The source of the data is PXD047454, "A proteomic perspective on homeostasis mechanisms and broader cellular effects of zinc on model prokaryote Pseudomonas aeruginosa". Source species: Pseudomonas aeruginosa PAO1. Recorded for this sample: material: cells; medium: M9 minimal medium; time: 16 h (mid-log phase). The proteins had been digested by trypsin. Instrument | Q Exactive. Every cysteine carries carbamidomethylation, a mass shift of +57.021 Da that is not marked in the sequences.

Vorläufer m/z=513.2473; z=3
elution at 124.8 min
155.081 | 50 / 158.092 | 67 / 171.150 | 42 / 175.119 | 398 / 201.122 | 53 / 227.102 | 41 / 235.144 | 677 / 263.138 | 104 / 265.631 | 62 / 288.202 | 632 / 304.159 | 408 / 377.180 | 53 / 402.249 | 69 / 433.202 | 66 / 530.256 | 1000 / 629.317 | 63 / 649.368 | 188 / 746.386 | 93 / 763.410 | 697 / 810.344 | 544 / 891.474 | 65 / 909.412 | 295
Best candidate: DFRDFEVVPEER
ID confidence: high
PTMs: none
Formula: C68H100N18O23
Theoretical neutral mass: 1536.7209 Da
Precursor error: -0.5 ppm
Matched intensity: 52%
Backbone bonds with an ion: 6 of 11
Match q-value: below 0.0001
Source protein: Protein translocase subunit SecD (secD, Q9HXI1)
Protein positions: 196-207
Organism: Pseudomonas aeruginosa
Observed mass: 1536.720 Da
Order taken from the database: D1-E6
Assigned peaks: {"158.092": "y1-NH3", "175.119": "y1", "227.102": "internal PE", "265.631": "y4(2+)", "304.159": "y2", "433.202": "y3", "530.256": "y4", "629.317": "y5", "810.344": "b6", "909.412": "b7"}